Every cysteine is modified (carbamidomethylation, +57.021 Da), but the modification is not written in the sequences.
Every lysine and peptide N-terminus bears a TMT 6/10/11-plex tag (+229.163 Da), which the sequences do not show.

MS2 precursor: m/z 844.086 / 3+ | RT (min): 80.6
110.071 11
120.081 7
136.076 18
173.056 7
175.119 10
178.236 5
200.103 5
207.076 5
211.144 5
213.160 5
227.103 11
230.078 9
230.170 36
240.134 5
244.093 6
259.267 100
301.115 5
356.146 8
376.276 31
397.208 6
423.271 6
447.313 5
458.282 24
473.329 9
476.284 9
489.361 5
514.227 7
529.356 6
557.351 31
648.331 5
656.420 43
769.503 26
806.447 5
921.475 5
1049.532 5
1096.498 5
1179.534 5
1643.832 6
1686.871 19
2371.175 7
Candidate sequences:
  VEVVIPEEYM[Oxidation]GDIM[Dioxidation]GDITSR | toss-up
Marked peaks: 175.119 y1 +R, 476.284 y4 +ITS, 648.331 y6 +GD, 1096.498 y10, 458.282 b2 +VE, 557.351 b3 +V, 656.420 b4 +V, 769.503 b5 +I, 1179.534 y11-CH4SO, 529.356 a3, 356.146 internal-PEE, 136.076 imm Y, 230.170 cleaved tag

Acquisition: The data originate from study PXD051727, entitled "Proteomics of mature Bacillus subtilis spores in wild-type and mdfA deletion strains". Sampled organism(s): Bacillus subtilis PY79. Experimental condition: strain: PY79; material: mature spores; extract: high pH reversed-phase peptide fraction; fraction: 2. The digesting enzyme was trypsin. The measurements were made on Orbitrap Fusion.